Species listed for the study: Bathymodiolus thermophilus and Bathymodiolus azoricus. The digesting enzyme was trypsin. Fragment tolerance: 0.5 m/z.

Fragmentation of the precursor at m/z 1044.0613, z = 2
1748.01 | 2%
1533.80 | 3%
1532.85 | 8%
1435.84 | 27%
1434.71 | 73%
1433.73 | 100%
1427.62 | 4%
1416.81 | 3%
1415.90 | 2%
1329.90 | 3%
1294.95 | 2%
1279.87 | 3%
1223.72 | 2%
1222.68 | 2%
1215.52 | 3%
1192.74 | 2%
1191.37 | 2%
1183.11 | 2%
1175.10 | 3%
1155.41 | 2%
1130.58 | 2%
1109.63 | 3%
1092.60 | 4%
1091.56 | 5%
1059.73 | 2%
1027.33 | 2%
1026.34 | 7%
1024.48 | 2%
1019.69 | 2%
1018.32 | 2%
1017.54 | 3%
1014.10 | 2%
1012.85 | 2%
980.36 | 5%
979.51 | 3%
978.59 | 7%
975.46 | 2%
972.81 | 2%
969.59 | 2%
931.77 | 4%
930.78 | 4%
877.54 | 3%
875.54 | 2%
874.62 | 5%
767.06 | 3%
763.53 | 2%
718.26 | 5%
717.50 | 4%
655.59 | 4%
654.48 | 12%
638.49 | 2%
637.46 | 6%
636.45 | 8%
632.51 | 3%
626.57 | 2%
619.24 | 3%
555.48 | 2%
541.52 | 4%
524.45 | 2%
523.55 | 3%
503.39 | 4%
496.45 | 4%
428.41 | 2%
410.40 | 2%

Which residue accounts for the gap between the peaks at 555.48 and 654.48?
The gap is 99.00, which matches valine (V), residue mass 99.07.

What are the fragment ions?
- 503.39: y4
- 632.51: y5 +E
- 763.53: y6 +M
- 877.54: y7 +N
- 1091.56: y9 +LT
- 1222.68: y10 +M
- 1433.73: y13 +PGG
- 717.50: y13++
- 1532.85: y14 +V
- 767.06: y14++
- 874.62: y16++ +SQ
- 555.48: b5
- 654.48: b6 +V
- 1109.63: b11
- 1416.81: y13-NH3
- 636.45: b6-H2O
- 1192.74: b12-H2O
- 626.57: a6
- 655.59: b6 13C
- 1434.71: y13 13C
- 1533.80: y14 13C

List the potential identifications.
ILLSQVPGGMLTNMESQLR [fairly high, 90%]